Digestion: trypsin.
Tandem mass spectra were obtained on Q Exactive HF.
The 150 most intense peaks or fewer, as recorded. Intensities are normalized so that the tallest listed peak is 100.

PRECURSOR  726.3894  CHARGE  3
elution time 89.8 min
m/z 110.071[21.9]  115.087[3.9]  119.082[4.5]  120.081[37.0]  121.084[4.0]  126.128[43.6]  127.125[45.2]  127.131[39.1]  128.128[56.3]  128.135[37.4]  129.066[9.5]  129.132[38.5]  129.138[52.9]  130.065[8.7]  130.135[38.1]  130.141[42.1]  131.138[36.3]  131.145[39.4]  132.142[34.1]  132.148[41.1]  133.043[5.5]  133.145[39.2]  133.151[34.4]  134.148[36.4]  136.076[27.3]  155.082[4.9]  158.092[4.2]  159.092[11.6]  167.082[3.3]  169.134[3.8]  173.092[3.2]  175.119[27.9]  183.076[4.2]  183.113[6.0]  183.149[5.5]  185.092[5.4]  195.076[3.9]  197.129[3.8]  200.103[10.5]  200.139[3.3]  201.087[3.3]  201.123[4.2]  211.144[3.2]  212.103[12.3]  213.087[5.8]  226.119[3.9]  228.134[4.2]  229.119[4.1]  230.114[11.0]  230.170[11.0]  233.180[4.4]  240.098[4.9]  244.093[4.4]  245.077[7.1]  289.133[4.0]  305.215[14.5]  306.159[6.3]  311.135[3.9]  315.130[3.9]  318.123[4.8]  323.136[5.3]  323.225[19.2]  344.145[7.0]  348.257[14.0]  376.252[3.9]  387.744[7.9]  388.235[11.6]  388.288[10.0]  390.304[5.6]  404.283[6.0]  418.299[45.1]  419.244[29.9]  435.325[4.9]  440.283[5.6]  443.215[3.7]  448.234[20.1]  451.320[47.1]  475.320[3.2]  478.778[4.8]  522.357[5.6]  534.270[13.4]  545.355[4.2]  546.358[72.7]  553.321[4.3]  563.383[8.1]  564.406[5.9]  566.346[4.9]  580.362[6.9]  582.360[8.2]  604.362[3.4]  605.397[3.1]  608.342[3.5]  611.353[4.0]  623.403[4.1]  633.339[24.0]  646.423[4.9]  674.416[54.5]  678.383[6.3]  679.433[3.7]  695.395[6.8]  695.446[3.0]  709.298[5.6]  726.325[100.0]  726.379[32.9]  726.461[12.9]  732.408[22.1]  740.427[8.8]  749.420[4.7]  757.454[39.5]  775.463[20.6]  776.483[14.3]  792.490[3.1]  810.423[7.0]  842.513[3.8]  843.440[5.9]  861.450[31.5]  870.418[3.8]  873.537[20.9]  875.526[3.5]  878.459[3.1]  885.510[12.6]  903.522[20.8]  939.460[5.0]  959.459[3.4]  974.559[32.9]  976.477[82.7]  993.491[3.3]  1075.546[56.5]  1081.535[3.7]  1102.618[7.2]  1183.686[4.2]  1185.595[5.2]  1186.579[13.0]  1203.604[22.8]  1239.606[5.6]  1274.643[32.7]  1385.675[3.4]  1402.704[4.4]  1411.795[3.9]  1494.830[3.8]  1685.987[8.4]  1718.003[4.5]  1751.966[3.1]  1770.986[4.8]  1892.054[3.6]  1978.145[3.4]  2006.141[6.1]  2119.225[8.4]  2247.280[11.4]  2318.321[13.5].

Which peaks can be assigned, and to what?
m/z 175.12: y1
m/z 306.16: y2
m/z 419.24: y3
m/z 534.27: y4
m/z 633.34: y5
m/z 732.41: y6
m/z 861.45: y7
m/z 976.48: y8
m/z 1075.55: y9
m/z 1203.60: y10
m/z 1274.64: y11
m/z 1402.70: y12
m/z 418.30: b1
m/z 546.36: b2
m/z 674.42: b3
m/z 775.46: b4
m/z 903.52: b5
m/z 974.56: b6
m/z 1102.62: b7
m/z 158.09: y1-NH3
m/z 289.13: y2-NH3
m/z 843.44: y7-H2O
m/z 959.46: y8-NH3
m/z 1185.60: y10-H2O
m/z 1186.58: y10-NH3
m/z 1385.68: y12-NH3
m/z 757.45: b4-H2O
m/z 885.51: b5-H2O
m/z 1183.69: b8-H2O
m/z 390.30: a1
m/z 646.42: a3
m/z 875.53: a5
m/z 200.10: internal QA
m/z 200.14: internal QV-CO
m/z 201.12: internal EV-CO
m/z 212.10: internal QT-H2O
m/z 228.13: internal QV
m/z 229.12: internal EV
m/z 230.11: internal QT
m/z 245.08: internal DE
m/z 344.15: internal VDE
m/z 443.22: internal VDEV
m/z 305.22: intact tag
m/z 126.13: reporter
m/z 127.13: reporter
m/z 127.13: reporter
m/z 128.13: reporter
m/z 128.14: reporter
m/z 129.13: reporter
m/z 129.14: reporter
m/z 130.14: reporter
m/z 130.14: reporter
m/z 131.14: reporter
m/z 131.15: reporter
m/z 132.14: reporter
m/z 132.15: reporter
m/z 133.15: reporter
m/z 133.15: reporter
m/z 134.15: reporter

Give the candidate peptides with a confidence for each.
(+304.21)-LQQTQAQVDEVVDIMR, 0.99

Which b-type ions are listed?
b1, b2, b3, b4, b5, b6 and b7.

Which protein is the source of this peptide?
Vesicle-associated membrane protein 2 (Vamp2, P63045), residues 32 to 47.

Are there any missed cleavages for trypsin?
There are none.

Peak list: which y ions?
y1, y2, y3, y4, y5, y6, y7, y8, y9, y10, y11 and y12.